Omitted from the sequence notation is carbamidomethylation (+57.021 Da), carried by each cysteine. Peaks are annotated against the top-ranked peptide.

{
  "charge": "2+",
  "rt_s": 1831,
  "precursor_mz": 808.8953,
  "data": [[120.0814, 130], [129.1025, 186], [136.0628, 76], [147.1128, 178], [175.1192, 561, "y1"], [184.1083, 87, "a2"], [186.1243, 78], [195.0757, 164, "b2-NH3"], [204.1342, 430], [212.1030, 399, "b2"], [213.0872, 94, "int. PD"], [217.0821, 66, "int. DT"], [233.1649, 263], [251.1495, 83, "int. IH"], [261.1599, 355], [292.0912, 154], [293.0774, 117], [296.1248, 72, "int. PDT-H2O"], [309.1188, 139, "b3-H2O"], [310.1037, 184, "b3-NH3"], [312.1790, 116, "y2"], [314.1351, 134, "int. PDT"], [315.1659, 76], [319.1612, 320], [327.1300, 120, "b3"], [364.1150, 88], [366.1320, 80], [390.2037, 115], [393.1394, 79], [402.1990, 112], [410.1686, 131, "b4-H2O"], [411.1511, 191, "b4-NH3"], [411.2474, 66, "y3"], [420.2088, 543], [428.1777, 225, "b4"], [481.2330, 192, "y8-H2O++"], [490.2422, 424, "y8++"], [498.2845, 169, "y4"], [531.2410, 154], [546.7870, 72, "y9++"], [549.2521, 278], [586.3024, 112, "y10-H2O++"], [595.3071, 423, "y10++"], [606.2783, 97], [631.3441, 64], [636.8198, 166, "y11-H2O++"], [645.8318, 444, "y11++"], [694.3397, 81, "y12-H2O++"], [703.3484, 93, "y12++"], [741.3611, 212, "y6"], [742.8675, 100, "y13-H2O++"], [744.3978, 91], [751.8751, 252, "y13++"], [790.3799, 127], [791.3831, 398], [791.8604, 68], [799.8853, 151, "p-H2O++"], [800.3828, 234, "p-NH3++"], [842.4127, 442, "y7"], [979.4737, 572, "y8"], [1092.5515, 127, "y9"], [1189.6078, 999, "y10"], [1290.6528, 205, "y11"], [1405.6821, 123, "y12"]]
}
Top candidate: NPDTPIHTNESVHR, 0.99
Cleavages seen: 12 of 13
Organism: Caenorhabditis elegans
Residues the ladder does not order: N9-E10

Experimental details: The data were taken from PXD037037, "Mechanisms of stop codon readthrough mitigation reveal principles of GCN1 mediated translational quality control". The study's record names Caenorhabditis elegans and Homo sapiens. The proteins underwent trypsin digestion. How were the spectra acquired? On Q Exactive HF, using HCD.